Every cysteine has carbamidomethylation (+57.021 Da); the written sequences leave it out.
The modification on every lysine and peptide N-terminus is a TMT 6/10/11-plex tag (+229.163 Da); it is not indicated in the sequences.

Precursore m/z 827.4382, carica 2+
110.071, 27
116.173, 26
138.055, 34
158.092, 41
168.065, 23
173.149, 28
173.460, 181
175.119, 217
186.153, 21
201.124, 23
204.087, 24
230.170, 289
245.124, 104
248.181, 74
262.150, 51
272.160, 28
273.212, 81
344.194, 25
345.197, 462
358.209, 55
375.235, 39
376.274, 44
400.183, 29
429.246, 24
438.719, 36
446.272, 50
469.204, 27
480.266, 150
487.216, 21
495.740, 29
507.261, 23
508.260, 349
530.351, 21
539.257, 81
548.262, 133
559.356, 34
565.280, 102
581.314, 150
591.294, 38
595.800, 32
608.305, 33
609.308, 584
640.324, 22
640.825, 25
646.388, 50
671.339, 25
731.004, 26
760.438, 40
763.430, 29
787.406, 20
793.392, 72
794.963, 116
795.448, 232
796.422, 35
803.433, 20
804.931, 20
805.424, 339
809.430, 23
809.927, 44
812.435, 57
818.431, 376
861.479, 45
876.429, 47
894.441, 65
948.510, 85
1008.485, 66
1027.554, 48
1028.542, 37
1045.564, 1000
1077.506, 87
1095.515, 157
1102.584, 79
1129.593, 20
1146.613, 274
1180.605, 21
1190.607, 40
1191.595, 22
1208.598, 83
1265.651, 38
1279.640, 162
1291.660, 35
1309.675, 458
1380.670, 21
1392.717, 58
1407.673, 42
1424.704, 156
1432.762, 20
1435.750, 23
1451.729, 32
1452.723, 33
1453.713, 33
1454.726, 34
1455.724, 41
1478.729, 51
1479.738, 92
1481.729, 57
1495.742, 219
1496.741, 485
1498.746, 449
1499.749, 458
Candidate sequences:
1. DYTPSTNSLALSR [99%]
PTMs: only the fixed ones; Calculated monoisotopic mass: 1652.8573 Da; Mass error: +2.8 ppm; Share of listed intensity explained: 57%; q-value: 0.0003; Measured neutral mass: 1652.862 Da
Peak assignments: 158.092 is y(1)-NH3 | 175.119 is y(1) | 201.124 is int SL | 230.170 is tag ion | 245.124 is y(2)-NH3 | 262.150 is y(2) | 272.160 is int SLA | 345.197 is b(1) | 358.209 is y(3)-NH3 | 375.235 is y(3) | 400.183 is int PSTN | 429.246 is y(4)-NH3 | 446.272 is y(4) | 480.266 is a(2) | 487.216 is int PSTNS | 508.260 is b(2) | 559.356 is y(5) | 581.314 is a(3) | 591.294 is b(3)-H2O | 609.308 is b(3) | 646.388 is y(6) | 760.438 is y(7) | 793.392 is b(5) | 818.431 is prec-H2O(2+) | 861.479 is y(8) | 876.429 is b(6)-H2O | 894.441 is b(6) | 948.510 is y(9) | 1008.485 is b(7) | 1027.554 is y(10)-H2O | 1028.542 is y(10)-NH3 | 1045.564 is y(10) | 1077.506 is b(8)-H2O | 1095.515 is b(8) | 1129.593 is y(11)-NH3 | 1146.613 is y(11) | 1180.605 is a(9) | 1208.598 is b(9) | 1279.640 is b(10) | 1291.660 is y(12)-H2O | 1309.675 is y(12) | 1392.717 is b(11)

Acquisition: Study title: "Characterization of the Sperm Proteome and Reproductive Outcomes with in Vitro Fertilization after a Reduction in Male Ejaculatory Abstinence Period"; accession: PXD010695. Species sampled: Homo sapiens. The sample: material: sperm from semen; clinical group: normal. Digestion was done with trypsin. How were the spectra acquired? On Orbitrap Fusion, using HCD.